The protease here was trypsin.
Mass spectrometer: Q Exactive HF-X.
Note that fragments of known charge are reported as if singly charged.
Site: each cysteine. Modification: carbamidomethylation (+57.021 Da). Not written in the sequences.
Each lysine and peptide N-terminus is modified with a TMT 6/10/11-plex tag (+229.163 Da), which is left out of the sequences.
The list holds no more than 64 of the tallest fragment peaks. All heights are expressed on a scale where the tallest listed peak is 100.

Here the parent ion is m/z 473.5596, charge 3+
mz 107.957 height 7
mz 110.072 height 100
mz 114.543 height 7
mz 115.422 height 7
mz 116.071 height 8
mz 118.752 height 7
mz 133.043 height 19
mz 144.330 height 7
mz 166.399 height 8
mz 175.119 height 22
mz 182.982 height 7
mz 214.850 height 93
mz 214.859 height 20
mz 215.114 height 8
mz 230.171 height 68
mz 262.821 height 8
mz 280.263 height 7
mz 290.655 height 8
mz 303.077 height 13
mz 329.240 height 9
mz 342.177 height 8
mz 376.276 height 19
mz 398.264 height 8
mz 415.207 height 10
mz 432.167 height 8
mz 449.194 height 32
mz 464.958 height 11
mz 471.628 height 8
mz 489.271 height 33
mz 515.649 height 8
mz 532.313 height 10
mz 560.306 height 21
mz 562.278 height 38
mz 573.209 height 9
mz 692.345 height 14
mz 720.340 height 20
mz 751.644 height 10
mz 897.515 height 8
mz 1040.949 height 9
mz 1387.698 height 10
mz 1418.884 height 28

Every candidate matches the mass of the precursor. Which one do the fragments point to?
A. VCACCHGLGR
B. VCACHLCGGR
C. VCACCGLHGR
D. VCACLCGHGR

B, which is VCACHLCGGR.

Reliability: 0.99
Annotation: 110.07: immonium H | 133.04: immonium C(cam) | 175.12: y1 | 215.11: y2-17 | 230.17: intact tag | 329.24: b1 | 432.17: y4-17 | 449.19: y4 | 489.27: b2 | 532.31: a3 | 560.31: b3 | 562.28: y5 | 692.35: a4 | 720.34: b4